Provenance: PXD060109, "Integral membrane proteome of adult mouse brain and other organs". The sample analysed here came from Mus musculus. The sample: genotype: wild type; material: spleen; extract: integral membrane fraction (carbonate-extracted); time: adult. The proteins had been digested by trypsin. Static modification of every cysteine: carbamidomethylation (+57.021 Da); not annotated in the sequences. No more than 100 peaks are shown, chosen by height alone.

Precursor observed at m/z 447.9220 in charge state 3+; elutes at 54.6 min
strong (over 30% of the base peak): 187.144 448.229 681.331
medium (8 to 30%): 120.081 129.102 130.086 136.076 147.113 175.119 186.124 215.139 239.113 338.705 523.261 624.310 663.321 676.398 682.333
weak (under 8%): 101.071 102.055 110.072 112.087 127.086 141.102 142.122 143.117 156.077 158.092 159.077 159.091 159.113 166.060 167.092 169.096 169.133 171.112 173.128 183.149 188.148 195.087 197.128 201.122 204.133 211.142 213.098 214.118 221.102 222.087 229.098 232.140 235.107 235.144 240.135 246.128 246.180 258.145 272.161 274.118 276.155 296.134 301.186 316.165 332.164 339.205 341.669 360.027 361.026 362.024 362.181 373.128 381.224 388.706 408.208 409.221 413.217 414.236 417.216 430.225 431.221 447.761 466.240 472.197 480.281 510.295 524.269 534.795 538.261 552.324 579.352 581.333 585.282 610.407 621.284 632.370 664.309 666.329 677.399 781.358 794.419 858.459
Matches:
  THGLEKPVSFVK	very high, 99%
Mods: none | Mass error: -0.8 ppm | Matched intensity: 20% | Backbone bonds with an ion: 11 of 11 | Source protein: Neuroblastoma amplified sequence (Nbas, E9Q411) | Observed mass: 1340.744 Da
Peaks accounted for:
* 129.10 = y1-H2O
* 147.11 = y1
* 239.11 = b2
* 676.40 = y6
* 338.71 = y6^2
* 120.08 = Imm-F
* 130.09 = y1-NH3
* 110.07 = Imm-H
* 480.28 = y4
* 296.13 = b3
* 197.13 = y3^2
* 538.26 = b5
* 552.32 = y10^2
* 579.35 = y5
* 409.22 = b4
* 414.24 = y11^3
* 246.18 = y2
* 102.06 = Imm-E
* 677.40 = y6 isotope
* 381.22 = a4
* 221.10 = b2-H2O
* 339.21 = y6^2 isotope
Probable co-eluting peptide: TLGTGSFGR, 2+, precursor 448.23. Ions: y1 175.12, b2 215.14, y2 232.14, b3 272.16, y4 466.24, y5 523.26, y6 624.31, y7 681.33, y8 794.42